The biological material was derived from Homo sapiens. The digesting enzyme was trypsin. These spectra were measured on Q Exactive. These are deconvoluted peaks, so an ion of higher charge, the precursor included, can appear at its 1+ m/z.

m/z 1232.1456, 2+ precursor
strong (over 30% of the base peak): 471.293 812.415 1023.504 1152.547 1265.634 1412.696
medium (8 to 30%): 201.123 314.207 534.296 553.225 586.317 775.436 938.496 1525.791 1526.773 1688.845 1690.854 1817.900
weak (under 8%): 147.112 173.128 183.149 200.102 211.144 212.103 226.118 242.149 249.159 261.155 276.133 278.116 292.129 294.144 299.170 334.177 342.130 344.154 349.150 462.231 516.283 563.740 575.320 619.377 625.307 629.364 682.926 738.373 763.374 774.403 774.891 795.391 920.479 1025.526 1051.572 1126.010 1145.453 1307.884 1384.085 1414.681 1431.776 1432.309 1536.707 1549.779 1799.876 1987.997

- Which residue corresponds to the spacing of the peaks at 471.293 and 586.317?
  Spacing 115.024 -> aspartate (D), residue mass 115.027.

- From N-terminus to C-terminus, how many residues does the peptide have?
  21 residues in total.

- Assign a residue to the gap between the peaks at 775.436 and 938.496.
  The distance between the peaks is 163.060, which fits the residue mass of tyrosine (Y), 163.063.

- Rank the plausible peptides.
  SIIYGLQYLFLEPNPEDPLNK - 99%

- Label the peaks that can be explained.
  1023.504 y9, 471.293 y4, 1412.696 y12, 1152.547 y10, 1265.634 y11, 812.415 y7, 1525.791 y13, 1688.845 y14, 314.207 b3, 553.225 PNPED internal, 938.496 b8, 534.296 b5, 201.123 b2, 586.317 y5, 775.436 b7, 795.391 y7-NH3, 920.479 b8-H2O, 516.283 b5-H2O, 629.364 b6-H2O, 212.103 PN internal, 261.155 y2, 1051.572 b9, 173.128 a2, 342.130 PED internal, 299.170 GLQ internal, 462.231 YGLQ internal, 1799.876 y15-NH3, 242.149 LQ internal, 183.149 PL-CO internal, 334.177 IYG internal, 147.112 y1, 211.144 PL internal, 292.129 QY internal

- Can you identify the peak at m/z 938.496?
  Identity of m/z 938.496: b8 - the first 8 residues (SIIYGLQY), charge 1+.